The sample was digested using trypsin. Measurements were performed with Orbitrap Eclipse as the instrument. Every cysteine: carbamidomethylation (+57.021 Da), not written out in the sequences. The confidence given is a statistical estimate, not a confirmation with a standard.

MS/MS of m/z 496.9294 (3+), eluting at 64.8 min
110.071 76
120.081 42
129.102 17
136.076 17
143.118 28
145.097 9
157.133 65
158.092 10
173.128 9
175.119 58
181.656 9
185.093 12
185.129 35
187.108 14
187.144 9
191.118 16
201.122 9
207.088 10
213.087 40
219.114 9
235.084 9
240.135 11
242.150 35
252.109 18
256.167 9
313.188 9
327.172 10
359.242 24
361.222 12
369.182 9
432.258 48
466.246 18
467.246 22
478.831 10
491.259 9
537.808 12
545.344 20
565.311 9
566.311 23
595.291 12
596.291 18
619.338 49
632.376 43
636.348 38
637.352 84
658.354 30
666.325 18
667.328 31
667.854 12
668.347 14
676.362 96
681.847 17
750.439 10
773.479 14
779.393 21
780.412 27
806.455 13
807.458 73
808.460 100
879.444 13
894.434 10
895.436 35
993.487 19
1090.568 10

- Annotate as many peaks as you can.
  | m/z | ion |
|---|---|
| 175.119 | y1+ +R |
| 359.242 | y3+ +LA |
| 658.354 | y6+ +PSD |
| 537.808 | y9++ +FLR |
| 619.338 | y10++ +Y |
| 676.362 | y11++ +N |
| 252.109 | b2+ +HN |
| 158.092 | y1-NH3+ |
| 667.854 | y11-NH3++ |
| 235.084 | b2-NH3+ |
| 491.259 | precursor-NH3+++ |
| 110.071 | immonium H |
| 120.081 | immonium F |
| 136.076 | immonium Y |

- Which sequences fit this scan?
  HNYFLRPSDLAR - almost certain
Looks chimeric with: ALGIAVYQR (2+, m/z 495.79): b2+ 185.129, b3+ 242.150, y3+ 466.246, y4+ 565.311, y5+ 636.348, y7+ 806.455